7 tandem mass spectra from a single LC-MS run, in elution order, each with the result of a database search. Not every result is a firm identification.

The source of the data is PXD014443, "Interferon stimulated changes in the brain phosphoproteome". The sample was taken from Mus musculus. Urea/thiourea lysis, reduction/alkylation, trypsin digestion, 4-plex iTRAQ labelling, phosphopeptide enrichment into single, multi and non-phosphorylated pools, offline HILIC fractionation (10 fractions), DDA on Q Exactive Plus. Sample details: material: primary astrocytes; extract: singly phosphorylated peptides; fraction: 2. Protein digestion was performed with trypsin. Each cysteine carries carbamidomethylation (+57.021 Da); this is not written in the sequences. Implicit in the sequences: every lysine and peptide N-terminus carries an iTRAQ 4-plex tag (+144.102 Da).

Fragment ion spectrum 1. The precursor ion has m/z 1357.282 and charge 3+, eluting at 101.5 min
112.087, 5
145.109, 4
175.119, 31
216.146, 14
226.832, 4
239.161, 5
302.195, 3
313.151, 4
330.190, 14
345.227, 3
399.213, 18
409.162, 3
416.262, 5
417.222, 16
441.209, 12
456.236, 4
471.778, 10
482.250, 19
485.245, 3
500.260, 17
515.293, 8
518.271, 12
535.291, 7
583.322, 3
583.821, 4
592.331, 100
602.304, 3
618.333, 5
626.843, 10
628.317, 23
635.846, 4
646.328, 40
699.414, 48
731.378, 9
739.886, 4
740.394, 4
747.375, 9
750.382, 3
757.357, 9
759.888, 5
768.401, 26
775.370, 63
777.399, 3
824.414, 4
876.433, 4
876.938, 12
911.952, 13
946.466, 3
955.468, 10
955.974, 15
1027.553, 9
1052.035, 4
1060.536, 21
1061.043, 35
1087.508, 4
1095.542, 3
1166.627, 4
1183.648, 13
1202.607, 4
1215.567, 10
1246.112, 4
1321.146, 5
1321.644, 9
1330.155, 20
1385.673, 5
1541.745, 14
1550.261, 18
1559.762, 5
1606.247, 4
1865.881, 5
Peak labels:
175.119  y1
345.227  y3
416.262  y4
699.414  y7
471.778  y9 2+
515.293  y10 2+
1183.648  y12
592.331  y12 2+
216.146  b1
330.190  b2
417.222  b3
518.271  b4
646.328  b5
775.370  b6
1087.508  b9
1215.567  b10
535.291  y11-NH3 2+
1166.627  y12-NH3
583.322  y12-H2O 2+
583.821  y12-NH3 2+
626.843  y13-H3PO4 2+
739.886  y15-H3PO4 2+
768.401  y16-H3PO4 2+
876.433  y18-H3PO4 2+
911.952  y19-H3PO4 2+
955.468  y20-H3PO4 2+
1060.536  y22-H3PO4 2+
399.213  b3-H2O
500.260  b4-H2O
628.317  b5-H2O
757.357  b6-H2O
302.195  a2
618.333  a5
747.375  a6
313.151  int PSQ
441.209  int PSQQ
485.245  int PGSSR
112.087  immonium R-NH3
145.109  intact tag
740.394  y15-H3PO4 2+ isotope
955.974  y20-H3PO4 2+ isotope
1061.043  y22-H3PO4 2+ isotope
Rank 1: ANSTQEPSQQPASSGAS[Phospho]PLSASEGPES[Phospho]PGSSRPSVAGLR
Match confidence: 65%
Next best: ANSTQEPSQQPAS[Phospho]SGASPLSASEGPES[Phospho]PGSSRPSVAGLR (prob. 15%); ANSTQEPSQQPASS[Phospho]GASPLSASEGPES[Phospho]PGSSRPSVAGLR (prob. 15%)

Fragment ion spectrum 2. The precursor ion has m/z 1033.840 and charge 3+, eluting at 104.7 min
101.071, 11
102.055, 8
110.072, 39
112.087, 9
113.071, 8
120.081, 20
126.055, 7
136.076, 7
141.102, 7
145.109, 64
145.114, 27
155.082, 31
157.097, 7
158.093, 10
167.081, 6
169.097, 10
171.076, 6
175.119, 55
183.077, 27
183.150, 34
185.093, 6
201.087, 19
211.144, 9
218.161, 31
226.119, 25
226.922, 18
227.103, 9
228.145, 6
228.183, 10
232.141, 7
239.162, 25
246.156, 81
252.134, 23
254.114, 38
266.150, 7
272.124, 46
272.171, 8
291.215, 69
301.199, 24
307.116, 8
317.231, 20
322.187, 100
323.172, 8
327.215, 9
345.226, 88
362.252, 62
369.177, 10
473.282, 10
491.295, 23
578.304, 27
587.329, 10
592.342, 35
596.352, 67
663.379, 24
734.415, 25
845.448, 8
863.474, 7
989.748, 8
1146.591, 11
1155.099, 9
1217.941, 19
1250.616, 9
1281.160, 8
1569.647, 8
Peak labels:
291.215  y1
362.252  y2
491.295  y3
592.342  y4
663.379  y5
734.415  y6
246.156  b1
345.226  b2
473.282  y3-H2O
845.448  y7-NH3
327.215  b2-H2O
596.352  b5-H3PO4
218.161  a1
317.231  a2
101.071  immonium Q
102.055  immonium E
112.087  immonium R-NH3
145.109  intact tag
Rank 1: TVPAT[Phospho]PPRTGS[Phospho]PLTVATGNDQAATEAK
Match confidence: 55%
Next best: TVPAT[Phospho]PPRTGSPLTVAT[Phospho]GNDQAATEAK (prob. 15%); TVPAT[Phospho]PPRTGSPLT[Phospho]VATGNDQAATEAK (prob. 10%)

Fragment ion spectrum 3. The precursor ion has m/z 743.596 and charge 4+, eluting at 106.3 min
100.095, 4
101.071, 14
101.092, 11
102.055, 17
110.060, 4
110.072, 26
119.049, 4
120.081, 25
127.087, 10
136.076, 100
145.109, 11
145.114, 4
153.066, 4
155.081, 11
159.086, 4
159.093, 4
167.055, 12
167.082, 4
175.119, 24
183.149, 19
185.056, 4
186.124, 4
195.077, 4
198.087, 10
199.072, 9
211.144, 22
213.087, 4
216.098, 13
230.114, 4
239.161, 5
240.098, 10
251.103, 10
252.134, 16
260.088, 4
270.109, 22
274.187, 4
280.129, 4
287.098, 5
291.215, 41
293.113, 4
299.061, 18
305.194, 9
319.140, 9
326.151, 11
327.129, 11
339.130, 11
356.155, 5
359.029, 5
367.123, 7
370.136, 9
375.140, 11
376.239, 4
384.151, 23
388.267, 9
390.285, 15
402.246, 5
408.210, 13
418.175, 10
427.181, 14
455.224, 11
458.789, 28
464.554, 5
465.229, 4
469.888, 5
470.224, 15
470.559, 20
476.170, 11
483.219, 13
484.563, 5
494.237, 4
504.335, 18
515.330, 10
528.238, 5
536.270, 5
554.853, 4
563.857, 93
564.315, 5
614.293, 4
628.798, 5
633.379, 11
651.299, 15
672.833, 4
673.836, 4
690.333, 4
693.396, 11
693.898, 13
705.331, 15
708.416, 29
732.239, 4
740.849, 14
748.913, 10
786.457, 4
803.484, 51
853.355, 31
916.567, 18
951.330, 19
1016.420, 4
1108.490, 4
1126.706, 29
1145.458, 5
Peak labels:
175.119  y1
504.335  y3
633.379  y4
803.484  y6
402.246  y6 2+
916.567  y7
458.789  y7 2+
515.330  y8 2+
1126.706  y9
563.857  y9 2+
376.239  y9 3+
693.396  y12 2+
375.140  b6 2+
951.330  b8
476.170  b8 2+
786.457  y6-NH3
554.853  y9-H2O 2+
748.913  y13-NH3 2+
408.210  b3-H3PO4
465.229  b4-H3PO4
536.270  b5-H3PO4
651.299  b6-H3PO4
326.151  b6-H3PO4 2+
853.355  b8-H3PO4
427.181  b8-H3PO4 2+
1016.420  b9-H3PO4
1145.458  b10-H3PO4
183.149  int PL-CO
198.087  int NT-H2O
211.144  int PL
213.087  int DP
216.098  int NT
230.114  int TQ
260.088  int SGD
270.109  int GDP
293.113  int YE
101.071  immonium Q
102.055  immonium E
110.072  immonium H
136.076  immonium Y
145.109  intact tag
693.898  y12 2+ isotope
Rank 1: HGS[Phospho]GADSDYENTQSGDPLLGLEGKR
Match confidence: 99%

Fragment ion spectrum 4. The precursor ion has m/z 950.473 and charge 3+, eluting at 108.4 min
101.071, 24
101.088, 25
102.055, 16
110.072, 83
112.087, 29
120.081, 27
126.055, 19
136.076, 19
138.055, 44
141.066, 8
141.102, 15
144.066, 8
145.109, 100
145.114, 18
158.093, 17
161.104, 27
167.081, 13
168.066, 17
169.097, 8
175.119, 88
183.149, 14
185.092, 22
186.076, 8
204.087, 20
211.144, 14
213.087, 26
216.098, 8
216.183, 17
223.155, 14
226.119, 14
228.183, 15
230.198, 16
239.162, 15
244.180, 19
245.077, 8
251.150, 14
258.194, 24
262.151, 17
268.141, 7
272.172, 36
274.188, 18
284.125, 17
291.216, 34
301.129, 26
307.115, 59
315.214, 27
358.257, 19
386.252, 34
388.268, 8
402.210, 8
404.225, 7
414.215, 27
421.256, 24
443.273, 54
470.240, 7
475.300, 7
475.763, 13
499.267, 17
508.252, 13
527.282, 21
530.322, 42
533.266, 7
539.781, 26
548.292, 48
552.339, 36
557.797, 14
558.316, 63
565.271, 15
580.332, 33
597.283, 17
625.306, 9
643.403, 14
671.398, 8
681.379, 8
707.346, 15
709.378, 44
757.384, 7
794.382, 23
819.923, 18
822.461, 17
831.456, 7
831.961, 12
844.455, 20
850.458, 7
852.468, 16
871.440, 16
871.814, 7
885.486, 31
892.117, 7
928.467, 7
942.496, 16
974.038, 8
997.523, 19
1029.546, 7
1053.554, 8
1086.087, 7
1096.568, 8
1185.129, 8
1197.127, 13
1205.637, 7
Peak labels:
175.119  y1
262.151  y2
244.180  b1
315.214  b2
386.252  b3
443.273  b4
580.332  b5
709.378  b6
822.461  b7
475.763  b8 2+
158.093  y1-NH3
402.210  y4-H3PO4
558.316  y5-H3PO4
597.283  y10-H3PO4 2+
216.183  a1
358.257  a3
552.339  a5
681.379  a6
508.252  int HELQ
101.071  immonium Q
102.055  immonium E
110.072  immonium H
112.087  immonium R-NH3
145.109  intact tag
Rank 1: VAAGHELQPLAIVDQRPSS[Phospho]RAS[Phospho]SR
Match confidence: 40%
Next best: VAAGHELQPLAIVDQRPS[Phospho]SRAS[Phospho]SR (prob. 35%); VAAGHELQPLAIVDQRPSS[Phospho]RASS[Phospho]R (prob. 10%); VAAGHELQPLAIVDQRPS[Phospho]SRASS[Phospho]R (prob. 5%)

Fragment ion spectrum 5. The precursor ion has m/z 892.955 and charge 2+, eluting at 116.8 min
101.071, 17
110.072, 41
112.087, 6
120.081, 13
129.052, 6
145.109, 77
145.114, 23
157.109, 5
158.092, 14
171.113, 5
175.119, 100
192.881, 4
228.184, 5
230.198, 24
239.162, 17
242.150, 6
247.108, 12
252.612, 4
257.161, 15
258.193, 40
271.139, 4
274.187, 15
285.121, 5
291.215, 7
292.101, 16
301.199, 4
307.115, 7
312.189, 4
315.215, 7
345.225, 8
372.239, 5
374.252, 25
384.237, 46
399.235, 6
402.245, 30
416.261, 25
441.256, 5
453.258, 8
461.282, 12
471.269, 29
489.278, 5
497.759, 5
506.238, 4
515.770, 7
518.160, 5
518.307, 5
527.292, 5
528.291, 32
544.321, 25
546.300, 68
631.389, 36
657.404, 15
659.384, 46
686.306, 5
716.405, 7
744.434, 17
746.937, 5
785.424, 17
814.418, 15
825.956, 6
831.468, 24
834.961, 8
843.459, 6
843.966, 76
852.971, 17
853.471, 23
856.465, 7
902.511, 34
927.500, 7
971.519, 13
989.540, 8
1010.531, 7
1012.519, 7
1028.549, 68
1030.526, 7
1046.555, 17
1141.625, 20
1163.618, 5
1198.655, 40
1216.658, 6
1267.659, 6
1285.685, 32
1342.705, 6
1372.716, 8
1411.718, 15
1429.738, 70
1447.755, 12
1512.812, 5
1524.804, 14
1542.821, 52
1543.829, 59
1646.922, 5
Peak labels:
175.119  y1
274.187  y2
345.225  y3
416.261  y4
544.321  y5
657.404  y6
744.434  y7
831.468  y8
902.511  y9
258.193  b1
315.215  b2
402.245  b3
489.278  b4
546.300  b5
659.384  b6
716.405  b7
157.109  y1-H2O
158.092  y1-NH3
257.161  y2-NH3
399.235  y4-NH3
527.292  y5-NH3
971.519  y10-H3PO4
1028.549  y11-H3PO4
1141.625  y12-H3PO4
1198.655  y13-H3PO4
1285.685  y14-H3PO4
1372.716  y15-H3PO4
1429.738  y16-H3PO4
384.237  b3-H2O
471.269  b4-H2O
528.291  b5-H2O
785.424  b8-H3PO4
856.465  b9-H3PO4
1030.526  b11-H3PO4
1342.705  b14-H3PO4
1512.812  b16-H3PO4
230.198  a1
374.252  a3
461.282  a4
518.307  a5
631.389  a6
843.966  p-H3PO4 2+
171.113  int GL
242.150  int IQ
271.139  int QAA
101.071  immonium Q
112.087  immonium R-NH3
145.109  intact tag
Rank 1: LGSSGLGS[Phospho]ASSIQAAVR
Match confidence: 98%

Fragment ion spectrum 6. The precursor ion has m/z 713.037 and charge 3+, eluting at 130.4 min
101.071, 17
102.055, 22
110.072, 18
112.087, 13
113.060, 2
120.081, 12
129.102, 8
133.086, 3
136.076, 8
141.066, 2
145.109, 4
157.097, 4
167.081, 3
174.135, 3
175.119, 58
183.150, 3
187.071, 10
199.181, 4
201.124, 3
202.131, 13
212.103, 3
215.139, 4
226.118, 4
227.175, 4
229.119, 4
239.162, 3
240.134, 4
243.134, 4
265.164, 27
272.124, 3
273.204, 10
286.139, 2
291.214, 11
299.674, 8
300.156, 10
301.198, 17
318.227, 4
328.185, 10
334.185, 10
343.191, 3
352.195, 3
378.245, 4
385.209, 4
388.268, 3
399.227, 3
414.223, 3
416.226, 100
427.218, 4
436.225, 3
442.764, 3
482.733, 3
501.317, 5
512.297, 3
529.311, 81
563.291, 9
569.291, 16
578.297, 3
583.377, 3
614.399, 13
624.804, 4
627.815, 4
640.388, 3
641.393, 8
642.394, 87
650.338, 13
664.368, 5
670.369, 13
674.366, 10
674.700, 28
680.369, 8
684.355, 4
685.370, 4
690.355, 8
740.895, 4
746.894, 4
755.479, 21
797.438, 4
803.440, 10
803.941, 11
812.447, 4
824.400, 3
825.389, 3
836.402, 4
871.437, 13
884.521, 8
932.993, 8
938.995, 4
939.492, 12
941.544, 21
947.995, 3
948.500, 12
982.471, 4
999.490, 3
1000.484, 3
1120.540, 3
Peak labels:
175.119  y1
265.164  y4 2+
202.131  b1
301.198  b2
416.226  b3
529.311  b4
642.394  b5
755.479  b6
884.521  b7
941.544  b8
512.297  y4-NH3
299.674  y5-H3PO4 2+
685.370  y6-H3PO4
343.191  y6-H3PO4 2+
871.437  y8-H3PO4
436.225  y8-H3PO4 2+
999.490  y9-H3PO4
578.297  y11-H3PO4 2+
812.447  y15-H3PO4 2+
932.993  b17-H3PO4 2+
174.135  a1
273.204  a2
501.317  a4
614.399  a5
680.369  p-H3PO4 3+
129.102  int GV-CO
157.097  int GV
187.071  int EG
199.181  int LL-CO
201.124  int DL-CO
215.139  int LE-CO
227.175  int LL
229.119  int DL
243.134  int LE
286.139  int EGV
300.156  int LEG
328.185  int VDL
399.227  int LEGV
101.071  immonium Q
102.055  immonium E
112.087  immonium R-NH3
145.109  intact tag
Rank 1: GVDLLLEGVQGESS[Phospho]PTRR
Match confidence: 80%
Next best: GVDLLLEGVQGESSPT[Phospho]RR (prob. 5%)

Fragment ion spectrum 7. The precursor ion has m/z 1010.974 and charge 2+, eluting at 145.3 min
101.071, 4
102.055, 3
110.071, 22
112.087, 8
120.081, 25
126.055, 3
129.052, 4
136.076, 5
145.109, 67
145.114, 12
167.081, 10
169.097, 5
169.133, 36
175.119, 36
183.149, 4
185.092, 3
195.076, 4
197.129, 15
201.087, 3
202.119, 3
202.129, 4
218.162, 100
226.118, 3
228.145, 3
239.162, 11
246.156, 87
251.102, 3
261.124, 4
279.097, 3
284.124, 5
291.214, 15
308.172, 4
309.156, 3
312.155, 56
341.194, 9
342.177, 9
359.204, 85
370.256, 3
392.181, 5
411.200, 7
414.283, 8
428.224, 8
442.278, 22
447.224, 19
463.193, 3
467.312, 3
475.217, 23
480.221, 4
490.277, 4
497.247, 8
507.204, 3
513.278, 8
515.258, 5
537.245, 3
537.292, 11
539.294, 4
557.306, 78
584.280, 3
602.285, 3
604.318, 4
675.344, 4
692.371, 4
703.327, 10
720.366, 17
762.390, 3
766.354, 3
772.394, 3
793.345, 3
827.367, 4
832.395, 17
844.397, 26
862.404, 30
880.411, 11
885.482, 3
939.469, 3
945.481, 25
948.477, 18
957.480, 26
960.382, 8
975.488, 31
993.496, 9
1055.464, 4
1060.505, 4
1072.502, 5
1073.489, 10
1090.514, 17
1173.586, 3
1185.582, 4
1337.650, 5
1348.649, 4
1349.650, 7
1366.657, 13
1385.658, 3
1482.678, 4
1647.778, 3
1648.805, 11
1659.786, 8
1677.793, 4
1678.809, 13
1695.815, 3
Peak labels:
175.119  y1
359.204  y3
960.382  y8
246.156  b1
442.278  b3
557.306  b4
720.366  b5
948.477  b7
341.194  y3-H2O
342.177  y3-NH3
428.224  y4-H3PO4
515.258  y5-H3PO4
602.285  y6-H3PO4
862.404  y8-H3PO4
975.488  y9-H3PO4
1055.464  y9-H2O
1090.514  y10-H3PO4
1366.657  y12-H3PO4
1677.793  y15-H3PO4
539.294  b4-H2O
218.162  a1
414.283  a3
692.371  a5
167.081  int PS-H2O
169.133  int PV-CO
185.092  int PS
197.129  int PV
251.102  int YS
261.124  int PY
279.097  int DY
312.155  int PVD
392.181  int DYI
475.217  int PVDY
703.327  int PVDYID
112.087  immonium R-NH3
136.076  immonium Y
145.109  intact tag
Rank 1: TPVDYIDLPYSSS[Phospho]PSR
Match confidence: 98%